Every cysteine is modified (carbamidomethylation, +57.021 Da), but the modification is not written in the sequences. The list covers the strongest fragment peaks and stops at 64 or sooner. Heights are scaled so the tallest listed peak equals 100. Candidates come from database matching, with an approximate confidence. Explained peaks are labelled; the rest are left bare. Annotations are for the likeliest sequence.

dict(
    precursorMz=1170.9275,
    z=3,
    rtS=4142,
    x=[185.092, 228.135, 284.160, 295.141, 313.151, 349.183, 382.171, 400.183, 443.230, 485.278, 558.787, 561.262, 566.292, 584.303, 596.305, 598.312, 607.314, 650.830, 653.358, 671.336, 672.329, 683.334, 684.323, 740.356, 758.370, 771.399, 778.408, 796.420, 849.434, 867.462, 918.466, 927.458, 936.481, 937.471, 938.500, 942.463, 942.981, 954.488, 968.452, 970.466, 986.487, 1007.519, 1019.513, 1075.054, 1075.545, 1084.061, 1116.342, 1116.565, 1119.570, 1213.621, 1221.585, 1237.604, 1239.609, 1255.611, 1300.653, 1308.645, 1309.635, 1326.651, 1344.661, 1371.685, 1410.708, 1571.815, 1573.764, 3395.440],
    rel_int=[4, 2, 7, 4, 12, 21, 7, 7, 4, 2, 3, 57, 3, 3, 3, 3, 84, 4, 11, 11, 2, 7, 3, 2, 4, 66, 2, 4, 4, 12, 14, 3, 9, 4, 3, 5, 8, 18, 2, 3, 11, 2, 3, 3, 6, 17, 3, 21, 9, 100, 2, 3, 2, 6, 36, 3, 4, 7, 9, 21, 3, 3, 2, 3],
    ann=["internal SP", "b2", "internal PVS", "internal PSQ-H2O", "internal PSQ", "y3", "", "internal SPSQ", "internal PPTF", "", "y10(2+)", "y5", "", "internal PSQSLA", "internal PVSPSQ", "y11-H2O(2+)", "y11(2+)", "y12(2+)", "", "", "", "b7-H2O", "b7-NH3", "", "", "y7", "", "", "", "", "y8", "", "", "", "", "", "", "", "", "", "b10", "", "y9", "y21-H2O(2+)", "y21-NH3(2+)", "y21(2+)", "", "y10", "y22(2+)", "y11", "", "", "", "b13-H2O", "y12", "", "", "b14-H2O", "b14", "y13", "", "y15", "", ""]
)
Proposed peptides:
#1 LNTDSVADGLSSLAPVSPSQSLASPPTFPIPDSSR (fairly confident, 90%)
Molecular formula: C152H244N40O55
Precursor error: +2.3 ppm
Bonds covered: 14 of 34
Observed mass: 3509.761 Da
Order taken from the database: L1-N2, T3-L10, S11-L13, P15-Q20, S21-L22, P29-I30, P31-D32, S33-R35

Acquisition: Source species: Homo sapiens. Protein digestion was performed with trypsin. Fragmentation method: HCD.